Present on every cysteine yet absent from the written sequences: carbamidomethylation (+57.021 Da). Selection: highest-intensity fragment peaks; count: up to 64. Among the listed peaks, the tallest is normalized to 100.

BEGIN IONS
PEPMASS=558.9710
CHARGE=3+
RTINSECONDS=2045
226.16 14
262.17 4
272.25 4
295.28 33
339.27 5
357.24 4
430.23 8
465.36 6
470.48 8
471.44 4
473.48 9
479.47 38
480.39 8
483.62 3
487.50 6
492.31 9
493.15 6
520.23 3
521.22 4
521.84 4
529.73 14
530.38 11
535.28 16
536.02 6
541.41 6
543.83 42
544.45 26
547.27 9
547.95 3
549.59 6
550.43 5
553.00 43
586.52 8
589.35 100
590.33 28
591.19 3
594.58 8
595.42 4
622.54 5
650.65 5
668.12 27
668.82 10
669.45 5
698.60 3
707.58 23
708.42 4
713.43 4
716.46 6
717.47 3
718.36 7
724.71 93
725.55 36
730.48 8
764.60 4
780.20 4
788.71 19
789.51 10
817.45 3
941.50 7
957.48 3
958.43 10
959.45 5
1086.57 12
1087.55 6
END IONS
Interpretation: FNNQILKVEPGYPR
How sure: almost certain
Not ruled out: none in contention
Error: +1.3 ppm; Share of listed intensity explained: 52%; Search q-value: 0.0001; Neutral mass: 1673.891 Da
Ion assignments: 589.35 = y5, 553.00 = prec-H2O+++, 543.83 = b9++, 479.47 = b8++, 295.28 = y5++, 590.33 = y5 isotope, 707.58 = y12++, 535.28 = b9-NH3++ or b9-H2O++, 529.73 = y9++, 1086.57 = b9, 473.48 = y8++, 492.31 = y4, 430.23 = b7++, 586.52 = y10++, 470.48 = b8-H2O++, 730.48 = b6, 718.36 = y6, 1087.55 = b9 isotope, 650.65 = y11++, 713.43 = b6-NH3, 764.60 = y13++, 272.25 = y2, 262.17 = b2, 817.45 = y7, 957.48 = b8

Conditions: Measured on Orbitrap Fusion ETD (CID). The fragment scans are low resolution (about ±0.5 m/z). No biological sample was used; the peptides were synthesised.